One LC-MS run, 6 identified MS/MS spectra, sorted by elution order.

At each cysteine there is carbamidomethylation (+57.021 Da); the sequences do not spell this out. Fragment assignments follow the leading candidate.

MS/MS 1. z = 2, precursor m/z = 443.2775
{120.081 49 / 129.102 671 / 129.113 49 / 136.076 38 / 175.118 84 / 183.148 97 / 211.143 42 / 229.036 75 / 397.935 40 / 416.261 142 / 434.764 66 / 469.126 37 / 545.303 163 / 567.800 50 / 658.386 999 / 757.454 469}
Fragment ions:
* 129.113 = imm. R
* 175.118 = y1
* 211.143 = b2-NH3
* 416.261 = y3
* 434.764 = precursor-NH3++
* 545.303 = y4
* 658.386 = y5
* 757.454 = y6
Plausible peptides:
* KVLELQR (99%)
Calculated monoisotopic mass: 884.5444 Da
Mass error: -4.4 ppm
Bonds covered: 5 of 6
Taxon: Homo sapiens
Neutral mass: 884.540 Da

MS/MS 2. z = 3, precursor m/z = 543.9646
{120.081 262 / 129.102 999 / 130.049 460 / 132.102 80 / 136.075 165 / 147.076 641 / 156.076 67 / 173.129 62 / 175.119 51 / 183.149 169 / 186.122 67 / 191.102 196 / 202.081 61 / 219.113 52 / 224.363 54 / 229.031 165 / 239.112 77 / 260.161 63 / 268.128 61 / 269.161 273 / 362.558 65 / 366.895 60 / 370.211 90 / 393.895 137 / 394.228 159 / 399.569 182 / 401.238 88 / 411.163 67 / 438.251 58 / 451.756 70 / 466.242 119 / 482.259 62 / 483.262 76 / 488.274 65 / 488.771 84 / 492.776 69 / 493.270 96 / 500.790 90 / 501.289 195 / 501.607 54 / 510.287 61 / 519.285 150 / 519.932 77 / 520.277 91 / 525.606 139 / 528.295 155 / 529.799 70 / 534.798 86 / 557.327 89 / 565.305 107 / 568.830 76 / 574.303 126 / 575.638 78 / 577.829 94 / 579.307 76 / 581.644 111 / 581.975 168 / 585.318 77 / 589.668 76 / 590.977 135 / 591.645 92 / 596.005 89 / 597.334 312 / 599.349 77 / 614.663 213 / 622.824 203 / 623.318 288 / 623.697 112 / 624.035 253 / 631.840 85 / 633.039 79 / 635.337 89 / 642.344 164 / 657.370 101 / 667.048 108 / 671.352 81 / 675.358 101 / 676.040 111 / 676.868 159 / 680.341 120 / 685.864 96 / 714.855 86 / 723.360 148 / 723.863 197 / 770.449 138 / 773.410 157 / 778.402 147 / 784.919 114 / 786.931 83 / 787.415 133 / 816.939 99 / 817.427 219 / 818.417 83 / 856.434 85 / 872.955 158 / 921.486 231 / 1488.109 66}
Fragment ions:
* 130.049 = y1-NH3
* 147.076 = y1
* 260.161 = y2
* 519.285 = b10-H2O++
* 528.295 = b10++
* 568.830 = b11-H2O++
* 577.829 = b11++
* 642.344 = b12++
* 657.370 = b6
* 676.868 = b13-H2O++
* 685.864 = b13++
* 770.449 = b7
Plausible peptides:
* KRSVGELPSTVESLQ (99%)
Calculated monoisotopic mass: 1628.8733 Da
Mass error: -0.8 ppm
Bonds covered: 7 of 14
Taxon: Homo sapiens
Neutral mass: 1628.872 Da

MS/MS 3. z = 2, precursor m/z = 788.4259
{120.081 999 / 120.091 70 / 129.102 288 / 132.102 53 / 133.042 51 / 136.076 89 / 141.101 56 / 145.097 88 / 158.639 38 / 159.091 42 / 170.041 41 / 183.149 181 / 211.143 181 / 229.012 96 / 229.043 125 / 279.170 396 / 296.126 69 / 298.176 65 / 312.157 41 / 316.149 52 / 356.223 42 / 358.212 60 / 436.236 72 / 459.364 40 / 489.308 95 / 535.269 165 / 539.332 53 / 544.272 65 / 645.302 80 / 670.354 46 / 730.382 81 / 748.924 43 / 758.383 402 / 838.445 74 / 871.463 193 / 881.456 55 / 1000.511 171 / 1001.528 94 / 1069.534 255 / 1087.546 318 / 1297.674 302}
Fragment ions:
* 120.081 = imm. F
* 132.102 = y1
* 133.042 = imm. C(cam)
* 183.149 = int(PL-CO)
* 211.143 = int(PL)
* 279.170 = y2
* 298.176 = int(SPL)
* 356.223 = b3
* 358.212 = int(PLF)
* 436.236 = b7++
* 489.308 = y4
* 535.269 = b9-H2O++
* 544.272 = b9++
* 645.302 = b5
* 758.383 = b6
* 871.463 = b7
* 1000.511 = b8
* 1069.534 = b9-H2O
* 1087.546 = b9
* 1297.674 = b11
Plausible peptides:
* KQVCEIIESPLFL (99%)
Calculated monoisotopic mass: 1574.8378 Da
Mass error: -0.4 ppm
Bonds covered: 8 of 12
Taxon: Homo sapiens
Neutral mass: 1574.837 Da

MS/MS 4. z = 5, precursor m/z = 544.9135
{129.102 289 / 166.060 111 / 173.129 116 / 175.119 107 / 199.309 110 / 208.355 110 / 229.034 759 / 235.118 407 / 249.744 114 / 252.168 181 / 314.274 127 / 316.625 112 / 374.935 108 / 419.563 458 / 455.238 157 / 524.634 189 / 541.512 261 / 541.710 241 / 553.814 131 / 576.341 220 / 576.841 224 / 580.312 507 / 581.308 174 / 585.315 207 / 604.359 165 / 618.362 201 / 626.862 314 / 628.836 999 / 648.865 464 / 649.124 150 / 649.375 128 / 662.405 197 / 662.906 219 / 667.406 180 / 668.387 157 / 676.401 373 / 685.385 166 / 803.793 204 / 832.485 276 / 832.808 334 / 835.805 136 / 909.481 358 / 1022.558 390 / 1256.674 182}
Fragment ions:
* 175.119 = y1
* 235.118 = int(PH)
* 252.168 = y4++
* 419.563 = y10+++
* 455.238 = y7++
* 541.512 = precursor-NH3^5
* 541.710 = precursor-NH3^5 isotope
* 576.341 = b10++
* 576.841 = b10++ isotope
* 580.312 = y9++
* 618.362 = b11-NH3++
* 626.862 = b11++
* 628.836 = y10++
* 667.406 = b12-H2O++
* 676.401 = b12++
* 685.385 = y11++
* 832.485 = y21+++
* 909.481 = y7
* 1022.558 = y8
* 1256.674 = y10
Plausible peptides:
* KPSLIRDLLDTVLPHLYNETKVR (90%)
Calculated monoisotopic mass: 2719.5385 Da
Mass error: -2.7 ppm
Bonds covered: 10 of 22
Taxon: Homo sapiens
Neutral mass: 2719.531 Da

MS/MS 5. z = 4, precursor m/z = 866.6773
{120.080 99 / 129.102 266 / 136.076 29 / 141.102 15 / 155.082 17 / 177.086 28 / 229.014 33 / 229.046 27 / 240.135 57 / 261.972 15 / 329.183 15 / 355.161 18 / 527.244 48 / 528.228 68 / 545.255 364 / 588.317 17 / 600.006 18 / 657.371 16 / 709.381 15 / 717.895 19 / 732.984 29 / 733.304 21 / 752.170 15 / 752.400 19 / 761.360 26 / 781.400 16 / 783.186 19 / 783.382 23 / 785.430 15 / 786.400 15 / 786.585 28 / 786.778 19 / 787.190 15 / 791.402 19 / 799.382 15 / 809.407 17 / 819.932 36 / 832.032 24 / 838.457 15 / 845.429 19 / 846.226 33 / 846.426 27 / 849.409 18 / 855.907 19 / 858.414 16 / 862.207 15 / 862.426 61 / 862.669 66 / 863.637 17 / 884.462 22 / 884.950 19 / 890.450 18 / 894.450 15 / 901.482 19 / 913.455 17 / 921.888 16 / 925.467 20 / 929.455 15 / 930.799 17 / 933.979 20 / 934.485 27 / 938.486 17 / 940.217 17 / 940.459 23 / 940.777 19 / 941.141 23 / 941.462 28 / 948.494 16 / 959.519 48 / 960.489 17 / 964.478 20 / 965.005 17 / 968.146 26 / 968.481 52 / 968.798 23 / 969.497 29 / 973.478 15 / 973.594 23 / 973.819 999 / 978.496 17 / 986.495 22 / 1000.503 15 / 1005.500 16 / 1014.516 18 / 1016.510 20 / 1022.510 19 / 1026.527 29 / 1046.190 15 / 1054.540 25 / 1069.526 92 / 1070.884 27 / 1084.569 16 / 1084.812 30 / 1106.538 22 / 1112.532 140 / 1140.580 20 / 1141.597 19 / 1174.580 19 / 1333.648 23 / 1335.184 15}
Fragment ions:
* 136.076 = imm. Y
* 240.135 = b2-H2O
* 329.183 = b3
* 527.244 = b5-H2O
* 528.228 = b5-NH3
* 545.255 = b5
* 799.382 = b14++
* 819.932 = y14++
* 862.426 = precursor-NH3++++
* 862.669 = precursor-NH3++++ isotope
* 884.462 = y15++
* 925.467 = y16-NH3++
* 933.979 = y16++
* 934.485 = y16++ isotope
* 941.462 = y24+++
* 960.489 = y17-H2O++
* 969.497 = y17++
* 973.819 = y25+++
* 1026.527 = y18++
* 1069.526 = y28+++
* 1112.532 = y29+++
* 1140.580 = y20++
* 1333.648 = y23++
Plausible peptides:
* KEATDPRPCEVENAVESWRTSVETALRAYV (90%)
Calculated monoisotopic mass: 3462.6838 Da
Mass error: -1.1 ppm
Bonds covered: 12 of 29
Taxon: Homo sapiens
Neutral mass: 3462.680 Da

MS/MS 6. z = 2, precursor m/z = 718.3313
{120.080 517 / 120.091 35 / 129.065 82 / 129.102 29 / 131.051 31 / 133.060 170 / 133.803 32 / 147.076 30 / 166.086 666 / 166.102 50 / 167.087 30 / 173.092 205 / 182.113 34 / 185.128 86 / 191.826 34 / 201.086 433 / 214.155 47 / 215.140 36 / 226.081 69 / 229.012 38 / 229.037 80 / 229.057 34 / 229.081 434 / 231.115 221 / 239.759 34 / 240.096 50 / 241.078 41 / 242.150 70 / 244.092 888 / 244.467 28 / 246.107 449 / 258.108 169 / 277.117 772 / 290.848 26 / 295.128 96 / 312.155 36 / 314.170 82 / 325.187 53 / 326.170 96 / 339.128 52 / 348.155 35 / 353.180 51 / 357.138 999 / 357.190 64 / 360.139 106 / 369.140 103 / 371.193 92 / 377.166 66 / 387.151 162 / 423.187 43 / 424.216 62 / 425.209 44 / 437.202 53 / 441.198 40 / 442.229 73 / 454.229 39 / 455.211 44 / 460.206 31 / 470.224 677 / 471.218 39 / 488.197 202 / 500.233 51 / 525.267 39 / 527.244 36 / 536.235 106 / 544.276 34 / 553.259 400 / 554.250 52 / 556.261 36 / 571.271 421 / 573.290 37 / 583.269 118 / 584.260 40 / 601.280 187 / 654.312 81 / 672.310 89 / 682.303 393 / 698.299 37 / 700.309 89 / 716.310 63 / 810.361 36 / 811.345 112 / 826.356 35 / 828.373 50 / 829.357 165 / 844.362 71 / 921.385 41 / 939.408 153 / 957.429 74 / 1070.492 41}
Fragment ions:
* 120.080 = imm. F
* 166.086 = y1
* 167.087 = y1 isotope
* 185.128 = int(IA)
* 201.086 = a2
* 214.155 = int(QL-CO)
* 215.140 = int(LT)
* 229.081 = b2
* 240.096 = int(EQ-H2O)
* 242.150 = int(QL)
* 244.092 = int(DQ)
* 258.108 = int(EQ)
* 277.117 = y2-H2O
* 295.128 = y2
* 314.170 = int(IAE)
* 339.128 = b3-H2O
* 348.155 = y3-H2O
* 353.180 = int(EQI-H2O)
* 357.138 = b3
* 360.139 = int(TEE)
* 369.140 = int(EEQ-H2O)
* 371.193 = int(EQI)
* 387.151 = int(EEQ)
* 442.229 = a4
* 470.224 = b4
* 488.197 = int(TEEQ)
* 500.233 = int(EEQI)
* 553.259 = b5-H2O
* 554.250 = b5-NH3
* 571.271 = b5
* 682.303 = b6-H2O
* 700.309 = b6
* 811.345 = b7-H2O
* 829.357 = b7
* 939.408 = b8-H2O
* 1070.492 = b9
Plausible peptides:
* [+42.0106]-ADQLTEEQIAEF (99%)
Calculated monoisotopic mass: 1434.6515 Da
Mass error: -2.4 ppm
Bonds covered: 9 of 11
Taxon: Homo sapiens
Neutral mass: 1434.648 Da

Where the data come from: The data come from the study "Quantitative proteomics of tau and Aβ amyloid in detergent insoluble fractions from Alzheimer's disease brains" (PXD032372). Sample origin: Homo sapiens. Sample conditions: material: frontal cortex; clinical group: Alzheimer's disease. Enzyme used for proteolysis: Lys-N. Instrument = Orbitrap Eclipse; fragmentation = HCD.